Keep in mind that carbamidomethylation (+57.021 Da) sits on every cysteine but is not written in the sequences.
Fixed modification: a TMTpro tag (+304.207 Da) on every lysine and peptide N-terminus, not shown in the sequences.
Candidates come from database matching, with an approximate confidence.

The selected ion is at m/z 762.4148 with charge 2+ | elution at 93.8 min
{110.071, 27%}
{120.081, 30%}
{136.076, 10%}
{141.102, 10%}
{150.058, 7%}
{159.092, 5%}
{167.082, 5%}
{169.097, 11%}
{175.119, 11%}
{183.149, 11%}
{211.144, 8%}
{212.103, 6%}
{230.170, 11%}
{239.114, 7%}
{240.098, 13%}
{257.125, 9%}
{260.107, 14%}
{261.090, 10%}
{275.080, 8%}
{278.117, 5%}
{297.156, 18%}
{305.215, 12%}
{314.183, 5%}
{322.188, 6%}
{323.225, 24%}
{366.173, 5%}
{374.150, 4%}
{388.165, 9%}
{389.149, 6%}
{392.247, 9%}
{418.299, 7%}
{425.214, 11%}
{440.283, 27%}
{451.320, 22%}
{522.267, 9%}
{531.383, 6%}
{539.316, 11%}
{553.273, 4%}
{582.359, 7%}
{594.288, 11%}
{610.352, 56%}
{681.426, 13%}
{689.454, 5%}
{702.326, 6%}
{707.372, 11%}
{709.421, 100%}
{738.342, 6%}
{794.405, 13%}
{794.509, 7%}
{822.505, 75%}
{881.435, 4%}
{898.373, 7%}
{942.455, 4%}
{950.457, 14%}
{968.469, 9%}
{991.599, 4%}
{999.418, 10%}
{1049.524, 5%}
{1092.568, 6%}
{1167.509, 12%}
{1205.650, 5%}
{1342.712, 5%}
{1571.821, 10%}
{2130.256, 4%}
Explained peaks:
  150.058 y1 +M
  278.117 y2 +Q
  702.326 y6
  392.247 b1 +S
  539.316 b2 +F
  610.352 b3 +A
  709.421 b4 +V
  822.505 b5 +L
  260.107 y2-18
  261.090 y2-17
  388.165 y3-18
  389.149 y3-17
  582.359 a3
  681.426 a4
  794.509 a5
  141.102 int. PA-28
  169.097 int. PA
  183.149 int. LP-28
  211.144 int. LP
  257.125 int. QQ
  297.156 int. PAQ
  425.214 int. PAQQ
  553.273 int. PAQQQ
  120.081 Imm-F
  305.215 tag ion
Interpretation: SFAVLPAQQQM - 0.99
Molecular formula: C62[13C]7H111N15[15N]2O19S | Matched intensity: 56% | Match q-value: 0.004 | Cleavage: one end was not made by the enzyme | Residues whose order the peaks leave open: P6-Q9

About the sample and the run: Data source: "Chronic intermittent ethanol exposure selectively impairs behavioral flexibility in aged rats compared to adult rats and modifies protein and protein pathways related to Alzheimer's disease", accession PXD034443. The sample derives from Rattus norvegicus. Sample conditions: material: hippocampus; time: young adult (8 weeks old at start); tmt mix: ethanol gavage and water gavage rats; fraction: 9. Enzyme used for proteolysis: trypsin. Measurements were performed with Q Exactive HF as the instrument.